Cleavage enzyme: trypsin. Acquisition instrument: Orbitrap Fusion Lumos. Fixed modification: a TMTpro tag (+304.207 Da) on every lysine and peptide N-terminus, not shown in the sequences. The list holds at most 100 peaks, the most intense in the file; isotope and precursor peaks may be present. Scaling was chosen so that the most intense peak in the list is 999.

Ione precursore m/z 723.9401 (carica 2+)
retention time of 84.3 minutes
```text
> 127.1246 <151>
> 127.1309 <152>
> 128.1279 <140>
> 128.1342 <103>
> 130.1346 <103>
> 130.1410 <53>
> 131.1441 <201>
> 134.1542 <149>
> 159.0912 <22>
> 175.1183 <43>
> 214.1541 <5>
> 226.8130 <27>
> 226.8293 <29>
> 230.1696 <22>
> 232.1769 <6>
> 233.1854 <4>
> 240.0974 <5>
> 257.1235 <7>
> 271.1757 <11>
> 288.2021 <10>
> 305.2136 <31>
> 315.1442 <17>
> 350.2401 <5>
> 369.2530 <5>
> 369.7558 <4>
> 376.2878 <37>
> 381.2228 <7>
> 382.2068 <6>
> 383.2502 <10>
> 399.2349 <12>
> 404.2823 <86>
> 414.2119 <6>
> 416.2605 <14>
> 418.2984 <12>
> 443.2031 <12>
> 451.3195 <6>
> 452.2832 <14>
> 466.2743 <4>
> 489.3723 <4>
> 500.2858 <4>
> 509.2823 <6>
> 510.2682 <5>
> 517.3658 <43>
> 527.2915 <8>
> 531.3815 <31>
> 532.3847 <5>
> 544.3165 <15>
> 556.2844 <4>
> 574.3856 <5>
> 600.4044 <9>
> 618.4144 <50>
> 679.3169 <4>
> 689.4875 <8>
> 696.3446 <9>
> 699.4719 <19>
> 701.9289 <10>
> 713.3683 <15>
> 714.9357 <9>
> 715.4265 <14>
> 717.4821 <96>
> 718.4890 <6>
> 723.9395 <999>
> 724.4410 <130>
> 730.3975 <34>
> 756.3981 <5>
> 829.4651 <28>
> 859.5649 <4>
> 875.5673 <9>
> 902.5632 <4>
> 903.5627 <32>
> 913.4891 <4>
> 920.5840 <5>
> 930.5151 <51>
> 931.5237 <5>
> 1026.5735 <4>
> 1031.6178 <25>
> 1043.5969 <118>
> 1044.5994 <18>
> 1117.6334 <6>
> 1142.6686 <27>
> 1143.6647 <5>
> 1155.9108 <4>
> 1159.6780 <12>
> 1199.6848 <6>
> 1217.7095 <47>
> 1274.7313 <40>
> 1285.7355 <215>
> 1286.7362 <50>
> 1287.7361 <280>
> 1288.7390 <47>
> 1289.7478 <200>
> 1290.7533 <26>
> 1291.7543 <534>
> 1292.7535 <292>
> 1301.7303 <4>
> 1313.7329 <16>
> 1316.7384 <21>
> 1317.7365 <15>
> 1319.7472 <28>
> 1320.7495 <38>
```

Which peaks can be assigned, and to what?
175.1183 y1 +R; 288.2021 y2 +L; 416.2605 y3 +Q; 544.3165 y4 +Q; 730.3975 y5 +W; 829.4651 y6 +V; 930.5151 y7 +T; 1043.5969 y8 +L; 404.2823 b1 +V; 517.3658 b2 +L; 618.4144 b3 +T; 717.4821 b4 +V; 903.5627 b5 +W; 1031.6178 b6 +Q; 1159.6780 b7 +Q; 271.1757 y2-NH3; 399.2349 y3-NH3; 527.2915 y4-NH3; 713.3683 y5-NH3; 913.4891 y7-NH3; 1026.5735 y8-NH3; 600.4044 b3-H2O; 699.4719 b4-H2O; 376.2878 a1; 489.3723 a2; 689.4875 a4; 875.5673 a5; 714.9357 p-H2O^2; 715.4265 p-NH3^2; 723.9395 p^2; 414.2119 int VWQ; 443.2031 int WQQ; 500.2858 int LTVW; 556.2844 int WQQL; 159.0912 imm. W; 305.2136 whole tag; 127.1246 reporter; 127.1309 reporter; 128.1279 reporter; 128.1342 reporter; 130.1346 reporter; 130.1410 reporter; 131.1441 reporter; 134.1542 reporter; 718.4890 b4 13C; 724.4410 p^2 13C; 931.5237 y7 13C; 1044.5994 y8 13C

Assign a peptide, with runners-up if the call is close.
VLTVWQQLR, 0.99

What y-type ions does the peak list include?
y1, y2, y3, y4, y5, y6, y7 and y8.

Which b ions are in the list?
b1, b2, b3, b4, b5, b6 and b7.

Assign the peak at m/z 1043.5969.
Assignment for m/z 1043.5969: y8, i.e. the last 8 residues (LTVWQQLR), charge 1+.